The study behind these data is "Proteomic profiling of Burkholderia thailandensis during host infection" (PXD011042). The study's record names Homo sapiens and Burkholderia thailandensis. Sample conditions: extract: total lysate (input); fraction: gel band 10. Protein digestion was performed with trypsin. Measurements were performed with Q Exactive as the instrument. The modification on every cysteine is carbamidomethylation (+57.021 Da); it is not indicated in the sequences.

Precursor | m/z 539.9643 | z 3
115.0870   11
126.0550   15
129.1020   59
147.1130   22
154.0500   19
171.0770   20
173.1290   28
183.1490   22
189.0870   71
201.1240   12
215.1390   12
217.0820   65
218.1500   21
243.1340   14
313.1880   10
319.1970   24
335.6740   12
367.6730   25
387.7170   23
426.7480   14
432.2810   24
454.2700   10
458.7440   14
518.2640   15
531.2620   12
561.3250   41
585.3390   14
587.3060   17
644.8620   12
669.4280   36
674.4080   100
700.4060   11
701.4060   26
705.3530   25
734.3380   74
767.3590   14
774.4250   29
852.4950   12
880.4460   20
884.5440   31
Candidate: SEIKEM(ox)PLIELTAK (prob. 99%)
Chemical formula: C71H124N16O24S | Calculated mass: 1616.8695 Da | Mass error: +1.0 ppm | Intensity explained: 64% | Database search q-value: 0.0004 | Source protein: Zinc-finger domain protein (C7S16_2793, A0AAW9D0X5) | Protein's organism: Burkholderia thailandensis | Precursor neutral mass: 1616.871 Da | Order not shown by the fragments: S1-E2, K4-E5, P7-L8
Fragment matches:
y1 +K: 147.1130
y2 +A: 218.1500
y3 +T: 319.1970
y4 +L: 432.2810
y5 +E: 561.3250
y6 +I: 674.4080
y8 +PL: 884.5440
y11 2+ +KEM(ox): 644.8620
y12 2+ +I: 701.4060
b2 +SE: 217.0820
b5 +IKE: 587.3060
b6 +M(ox): 734.3380
b6 2+: 367.6730
y1-H2O: 129.1020
y2-NH3: 201.1240
a2: 189.0870
internal-LT: 215.1390
internal-EI: 243.1340
internal-IKEM(ox): 518.2640